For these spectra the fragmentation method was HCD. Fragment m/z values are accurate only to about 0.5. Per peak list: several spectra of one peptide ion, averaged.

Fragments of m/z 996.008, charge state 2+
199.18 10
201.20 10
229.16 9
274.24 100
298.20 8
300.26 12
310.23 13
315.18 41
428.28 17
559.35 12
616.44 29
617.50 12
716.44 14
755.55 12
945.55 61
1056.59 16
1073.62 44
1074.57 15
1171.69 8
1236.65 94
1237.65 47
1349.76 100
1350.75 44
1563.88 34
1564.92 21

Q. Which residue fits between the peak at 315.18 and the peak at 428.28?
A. It works out to 113.10, which fits leucine or isoleucine (L/I) (residue mass 113.08).

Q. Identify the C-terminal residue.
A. R, that is, arginine.

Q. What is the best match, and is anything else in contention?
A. DAGALTILYQDDVGGLDVR
P(correct): 99%
Alternative assignments: none

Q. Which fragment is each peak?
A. 274.24 = y2; 559.35 = y5; 616.44 = y6; 945.55 = y9; 1073.62 = y10; 1236.65 = y11; 1349.76 = y12; 1563.88 = y14; 315.18 = b4; 428.28 = b5; 755.55 = b8; 1056.59 = y10-17; 298.20 = b4-17; 617.50 = y6 isotope; 1074.57 = y10 isotope; 1237.65 = y11 isotope; 1350.75 = y12 isotope; 1564.92 = y14 isotope

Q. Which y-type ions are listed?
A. y2, y5, y6, y9, y10, y11, y12 and y14.

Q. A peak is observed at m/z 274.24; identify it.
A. Ion y2 is the peak at m/z 274.24: the last 2 residues (VR), charge 1+.

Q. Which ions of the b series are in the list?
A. b4, b5 and b8.